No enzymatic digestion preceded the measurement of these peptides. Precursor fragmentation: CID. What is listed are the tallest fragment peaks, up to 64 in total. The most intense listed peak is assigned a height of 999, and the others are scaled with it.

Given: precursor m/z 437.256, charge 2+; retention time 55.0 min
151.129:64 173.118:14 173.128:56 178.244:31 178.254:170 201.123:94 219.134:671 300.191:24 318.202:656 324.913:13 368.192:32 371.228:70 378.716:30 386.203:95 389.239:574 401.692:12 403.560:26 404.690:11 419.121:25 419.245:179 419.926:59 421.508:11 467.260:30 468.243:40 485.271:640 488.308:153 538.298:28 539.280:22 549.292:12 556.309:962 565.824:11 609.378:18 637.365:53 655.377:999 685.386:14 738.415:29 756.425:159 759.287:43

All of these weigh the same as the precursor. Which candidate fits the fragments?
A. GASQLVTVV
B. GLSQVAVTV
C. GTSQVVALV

Answer: B
The counts of b and y ions that match are 3 for A, 9 for B and 1 for C.

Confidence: secure
Assignments:
- 201.123: y2-H2O
- 219.134: y2
- 300.191: y3-H2O
- 318.202: y3
- 368.192: b4-H2O
- 371.228: y4-H2O
- 386.203: b4
- 389.239: y4
- 467.260: b5-H2O
- 468.243: b5-NH3
- 485.271: b5
- 488.308: y5
- 538.298: b6-H2O
- 539.280: b6-NH3
- 556.309: b6
- 637.365: b7-H2O
- 655.377: b7
- 685.386: y7-H2O
- 738.415: b8-H2O
- 756.425: b8